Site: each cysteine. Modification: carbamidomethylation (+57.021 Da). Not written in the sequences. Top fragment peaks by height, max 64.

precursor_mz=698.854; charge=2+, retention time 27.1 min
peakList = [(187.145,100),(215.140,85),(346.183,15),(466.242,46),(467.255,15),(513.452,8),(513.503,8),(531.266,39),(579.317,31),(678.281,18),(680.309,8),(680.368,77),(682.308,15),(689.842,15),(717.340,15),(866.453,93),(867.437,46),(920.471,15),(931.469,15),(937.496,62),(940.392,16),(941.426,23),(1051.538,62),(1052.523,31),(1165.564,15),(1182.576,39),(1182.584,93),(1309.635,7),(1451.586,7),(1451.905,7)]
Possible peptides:
1. TIMNAWTLYQR - 99%
Modifications: none
Formula: C63H97N17O17S
Monoisotopic mass: 1395.6969 Da
Intensity explained: 71%
Interpreted peaks:
- 466.24: y3
- 579.32: y4
- 680.37: y5
- 866.45: y6
- 937.50: y7
- 1051.54: y8
- 1182.58: y9
- 215.14: b2
- 346.18: b3
- 531.27: b5
- 717.34: b6
- 931.47: b8
- 920.47: y7-NH3
- 1165.56: y9-NH3
- 187.15: a2
- 689.84: precursor-H2O(2+)

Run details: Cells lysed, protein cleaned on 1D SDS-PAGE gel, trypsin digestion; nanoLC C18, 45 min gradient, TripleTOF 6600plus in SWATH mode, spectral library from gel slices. Conditions of this sample: organism: Schwanniomyces etchellsii; strain: CECT 11406; material: yeast cells. The digesting enzyme was trypsin. Spectra were acquired on TripleTOF 6600+.